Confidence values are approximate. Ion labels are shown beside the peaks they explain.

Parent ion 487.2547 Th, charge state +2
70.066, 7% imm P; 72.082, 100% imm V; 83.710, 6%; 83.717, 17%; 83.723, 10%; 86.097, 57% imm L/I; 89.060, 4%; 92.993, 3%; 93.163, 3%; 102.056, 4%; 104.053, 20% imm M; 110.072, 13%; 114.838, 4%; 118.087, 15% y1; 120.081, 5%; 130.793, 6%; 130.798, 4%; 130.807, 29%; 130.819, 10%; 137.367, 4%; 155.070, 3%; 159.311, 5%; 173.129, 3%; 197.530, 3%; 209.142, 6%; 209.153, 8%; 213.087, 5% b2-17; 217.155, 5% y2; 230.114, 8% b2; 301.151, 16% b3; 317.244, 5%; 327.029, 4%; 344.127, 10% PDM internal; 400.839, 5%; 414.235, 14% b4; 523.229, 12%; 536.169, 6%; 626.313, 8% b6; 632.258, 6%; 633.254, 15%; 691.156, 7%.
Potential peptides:
1. TQALPDMVV	99%
Molecular formula: C42H72N10O14S; Calculated monoisotopic mass: 972.4950 Da; Intensity explained: 56%; Bond coverage: 6 of 8; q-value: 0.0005; From protein: Protein NDRG1 (NDRG1, Q92597); Position in protein: 184-192; Species: Homo sapiens; Residues whose order the peaks leave open: T1-Q2, P5-D6

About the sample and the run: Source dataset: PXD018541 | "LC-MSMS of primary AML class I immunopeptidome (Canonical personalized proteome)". This one is from Homo sapiens. Sample conditions: material: leukemic blasts; clinical group: acute myeloid leukemia; extract: MHC class I peptides. No protease was added before measurement. For these measurements the instrument was Q Exactive HF.